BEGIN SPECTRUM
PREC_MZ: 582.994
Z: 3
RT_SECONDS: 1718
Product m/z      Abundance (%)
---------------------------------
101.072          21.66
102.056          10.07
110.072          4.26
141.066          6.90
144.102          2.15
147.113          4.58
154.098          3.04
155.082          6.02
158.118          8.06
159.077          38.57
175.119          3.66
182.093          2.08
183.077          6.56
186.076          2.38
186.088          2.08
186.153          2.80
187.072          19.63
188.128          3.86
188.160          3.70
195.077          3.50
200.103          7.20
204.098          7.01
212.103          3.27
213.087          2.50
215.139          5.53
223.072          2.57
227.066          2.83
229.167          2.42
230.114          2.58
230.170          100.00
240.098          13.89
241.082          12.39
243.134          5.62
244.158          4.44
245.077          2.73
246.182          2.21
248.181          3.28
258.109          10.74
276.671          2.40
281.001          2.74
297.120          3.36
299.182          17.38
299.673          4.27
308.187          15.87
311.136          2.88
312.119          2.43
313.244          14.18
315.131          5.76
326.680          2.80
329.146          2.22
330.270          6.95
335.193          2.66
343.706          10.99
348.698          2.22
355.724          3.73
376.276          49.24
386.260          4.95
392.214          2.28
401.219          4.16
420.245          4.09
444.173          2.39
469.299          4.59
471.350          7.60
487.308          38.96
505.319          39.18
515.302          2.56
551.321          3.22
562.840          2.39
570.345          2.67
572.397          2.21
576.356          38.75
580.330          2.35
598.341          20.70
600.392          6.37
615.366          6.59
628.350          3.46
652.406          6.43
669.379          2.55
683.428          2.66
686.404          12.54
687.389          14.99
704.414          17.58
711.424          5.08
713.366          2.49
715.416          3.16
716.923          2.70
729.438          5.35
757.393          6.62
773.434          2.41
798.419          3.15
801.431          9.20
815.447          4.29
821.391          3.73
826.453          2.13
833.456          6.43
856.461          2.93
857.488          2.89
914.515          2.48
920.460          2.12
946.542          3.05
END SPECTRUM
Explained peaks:
376.276 y1+ +K(tmt)
505.319 y2+ +E
576.356 y3+ +A
704.414 y4+ +Q
833.456 y5+ +E
946.542 y6+ +L
652.406 y7++ +K(tmt)
716.923 y8++ +E
187.072 b2+ +DA
315.131 b3+ +Q
444.173 b4+ +E
801.431 b5+ +K(tmt)
401.219 b5++
914.515 b6+ +L
487.308 y2-H2O+
244.158 y2-H2O++
686.404 y4-H2O+
687.389 y4-NH3+
343.706 y4-H2O++
815.447 y5-H2O+
297.120 b3-H2O+
392.214 b5-H2O++
159.077 a2+
773.434 a5+
200.103 AQ internal
215.139 LE-CO internal
230.114 QE-CO internal
240.098 QE-H2O internal
243.134 LE internal
258.109 QE internal
311.136 AQE-H2O internal
329.146 AQE internal
471.350 K(tmt)L internal
600.392 EK(tmt)L internal
615.366 QEK(tmt) internal
729.438 EK(tmt)LE internal
101.072 imm Q
102.056 imm E
230.170 intact tag
First choice: DAQEK(tmt)LEQAEK(tmt)
Probability: 99%
Modifications: a TMT 6/10/11-plex tag on K5 and a TMT 6/10/11-plex tag on K11 | Backbone bonds with an ion: 9 of 10 | Order not shown by the fragments: D1-A2

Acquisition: Sampled organism(s): Mus musculus. Experimental condition: strain: C57BL/6 background; material: tibialis anterior muscle; health: mixed: healthy and Duchenne muscular dystrophy models; time: 80 weeks of age; multiplexed genotypes: wild type, mdx, mdx52 (3 mice each); fraction: IEF fraction 38. enzyme=trypsin. Precursors were fragmented using HCD; instrument: Q Exactive.